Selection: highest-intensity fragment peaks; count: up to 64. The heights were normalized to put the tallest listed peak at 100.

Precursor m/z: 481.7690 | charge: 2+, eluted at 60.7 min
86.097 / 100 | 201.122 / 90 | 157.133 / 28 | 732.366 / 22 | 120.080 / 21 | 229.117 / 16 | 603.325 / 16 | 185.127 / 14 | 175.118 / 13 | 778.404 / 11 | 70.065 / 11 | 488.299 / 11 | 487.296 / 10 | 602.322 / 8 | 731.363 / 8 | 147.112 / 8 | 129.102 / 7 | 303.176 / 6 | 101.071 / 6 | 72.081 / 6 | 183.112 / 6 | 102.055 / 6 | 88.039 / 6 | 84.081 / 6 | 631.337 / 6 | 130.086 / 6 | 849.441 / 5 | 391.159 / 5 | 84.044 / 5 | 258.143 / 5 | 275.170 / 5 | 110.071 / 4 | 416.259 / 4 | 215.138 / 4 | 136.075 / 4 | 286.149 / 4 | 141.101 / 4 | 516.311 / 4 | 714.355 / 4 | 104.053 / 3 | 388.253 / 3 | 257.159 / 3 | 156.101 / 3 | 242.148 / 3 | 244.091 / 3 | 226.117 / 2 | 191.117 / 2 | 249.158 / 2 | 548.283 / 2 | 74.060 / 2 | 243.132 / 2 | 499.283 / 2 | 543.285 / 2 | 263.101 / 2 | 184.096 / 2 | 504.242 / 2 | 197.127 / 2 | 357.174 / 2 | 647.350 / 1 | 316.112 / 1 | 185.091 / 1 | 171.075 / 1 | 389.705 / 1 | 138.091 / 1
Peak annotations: y1 +K 147.112; y2 +Q 275.170; y3 +L 388.253; y4 +Q 516.311; y5 +D 631.337; y6 +F 778.404; y6^2 389.705; y7 +A 849.441; b2 +LA 185.127; y1-18 129.102; y1-17 130.086; y2-18 257.159; y2-17 258.143; y4-17 499.283; a2 157.133; DQL internal 357.174; FDQ internal 391.159; FDQL internal 504.242; imm. Q-17 84.044; imm. K-17 84.081; imm. L/I 86.097; imm. D 88.039; imm. Q 101.071; imm. F 120.080
Peptide call: LAFDQLQK
Match probability: 99%
Modified residues: none
Elemental formula: C44H71N11O13
Monoisotopic mass: 961.5233 Da
Mass error: +0.2 ppm
Intensity explained: 47%
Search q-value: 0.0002
Probable second peptide in the scan: DLEDALQR, 2+, precursor 480.24. Ions: y1 175.118; b2 229.117; y2 303.176; y3 416.259; y4 487.296; y5 602.322; y6 731.363

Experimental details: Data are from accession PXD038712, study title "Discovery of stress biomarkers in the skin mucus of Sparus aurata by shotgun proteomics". Sampled organism(s): Sparus aurata. The sample: material: skin mucus; treatment: hypoxia. The proteins underwent trypsin digestion. What were the spectra measured on? Q Exactive.